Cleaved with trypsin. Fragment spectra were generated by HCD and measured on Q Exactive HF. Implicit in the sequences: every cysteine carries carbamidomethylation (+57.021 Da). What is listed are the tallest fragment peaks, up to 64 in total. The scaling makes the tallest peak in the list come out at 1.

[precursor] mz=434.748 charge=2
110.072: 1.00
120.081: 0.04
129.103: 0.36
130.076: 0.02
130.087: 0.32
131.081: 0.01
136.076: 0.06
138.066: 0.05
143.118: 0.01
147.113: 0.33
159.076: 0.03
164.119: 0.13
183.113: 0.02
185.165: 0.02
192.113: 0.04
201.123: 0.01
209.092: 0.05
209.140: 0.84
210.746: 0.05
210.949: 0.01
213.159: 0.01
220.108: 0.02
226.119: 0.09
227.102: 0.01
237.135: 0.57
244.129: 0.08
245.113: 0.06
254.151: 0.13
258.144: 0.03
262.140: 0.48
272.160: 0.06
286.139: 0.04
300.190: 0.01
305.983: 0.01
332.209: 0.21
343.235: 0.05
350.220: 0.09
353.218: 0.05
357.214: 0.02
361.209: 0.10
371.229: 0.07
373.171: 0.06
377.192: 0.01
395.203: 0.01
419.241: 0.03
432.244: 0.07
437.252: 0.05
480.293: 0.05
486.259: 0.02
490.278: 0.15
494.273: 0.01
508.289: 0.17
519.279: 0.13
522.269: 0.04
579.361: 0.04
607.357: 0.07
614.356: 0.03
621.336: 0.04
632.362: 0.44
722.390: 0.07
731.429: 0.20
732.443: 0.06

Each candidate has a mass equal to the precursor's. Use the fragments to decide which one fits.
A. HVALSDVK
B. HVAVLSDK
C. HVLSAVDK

C, HVLSAVDK.

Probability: 99%
Peak identities: 147.113 is y1+, 262.140 is y2+, 361.209 is y3+, 432.244 is y4+, 519.279 is y5+, 632.362 is y6+, 731.429 is y7+, 237.135 is b2+, 350.220 is b3+, 437.252 is b4+, 508.289 is b5+, 607.357 is b6+, 722.390 is b7+, 129.103 is y1-H2O+, 130.087 is y1-NH3+, 244.129 is y2-H2O+, 245.113 is y2-NH3+, 614.356 is y6-H2O+, 357.214 is y7-H2O++, 332.209 is b3-H2O+, 419.241 is b4-H2O+, 490.278 is b5-H2O+, 209.140 is a2+, 480.293 is a5+, 579.361 is a6+, 131.081 is internal SA-CO, 159.076 is internal SA, 183.113 is internal LS-H2O, 185.165 is internal VL-CO, 201.123 is internal LS, 213.159 is internal VL, 254.151 is internal LSA-H2O, 258.144 is internal SAV, 272.160 is internal LSA, 286.139 is internal AVD, 300.190 is internal VLS, 371.229 is internal VLSA, 373.171 is internal SAVD, 110.072 is imm(H)